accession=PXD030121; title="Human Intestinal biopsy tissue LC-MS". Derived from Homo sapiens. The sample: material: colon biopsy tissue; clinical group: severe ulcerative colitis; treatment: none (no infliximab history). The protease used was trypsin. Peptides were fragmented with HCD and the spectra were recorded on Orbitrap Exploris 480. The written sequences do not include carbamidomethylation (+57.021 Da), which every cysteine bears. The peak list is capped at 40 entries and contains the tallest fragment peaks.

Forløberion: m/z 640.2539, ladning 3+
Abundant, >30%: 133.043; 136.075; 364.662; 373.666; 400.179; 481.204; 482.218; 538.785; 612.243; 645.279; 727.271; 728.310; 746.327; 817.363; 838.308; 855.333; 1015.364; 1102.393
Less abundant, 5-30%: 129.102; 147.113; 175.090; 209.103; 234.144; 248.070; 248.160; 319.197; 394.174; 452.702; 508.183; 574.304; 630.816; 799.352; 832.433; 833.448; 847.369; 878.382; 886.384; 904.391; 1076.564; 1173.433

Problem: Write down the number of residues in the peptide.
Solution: Peptide length = 16 residues.

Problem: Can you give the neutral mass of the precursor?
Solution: 1917.740 Da, from (m/z − 1.00728) × 3.

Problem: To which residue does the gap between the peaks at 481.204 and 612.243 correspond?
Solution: The gap comes to 131.039. The residue that fits is methionine (M), residue mass 131.040.

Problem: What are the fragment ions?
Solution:
y1: 147.11
y2: 234.14
y3: 394.17
y4: 481.20
y5: 612.24
y6: 727.27
y7: 855.33
y8: 1015.36
y8²⁺: 508.18
y9: 1102.39
y10: 1173.43
b2: 209.10
b4: 482.22
b5: 645.28
b6: 746.33
b6²⁺: 373.67
b7: 817.36
b8: 904.39
b8²⁺: 452.70
y1-H2O: 129.10
y7-NH3: 838.31
b6-H2O: 728.31
b6-H2O²⁺: 364.66
b7-H2O: 799.35
b7-H2O²⁺: 400.18
b8-H2O: 886.38
internal-SC: 248.07
imm C(cam): 133.04
imm Y: 136.08

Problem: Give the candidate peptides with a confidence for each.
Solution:
- HALCYTASCQDMSCSK - 99%

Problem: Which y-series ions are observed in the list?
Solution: y1, y2, y3, y4, y5, y6, y7, y8, y9 and y10.

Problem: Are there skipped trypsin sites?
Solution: No missed sites.

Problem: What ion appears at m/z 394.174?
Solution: m/z 394.174 corresponds to y3, i.e. the last 3 residues (CSK), charge 1+.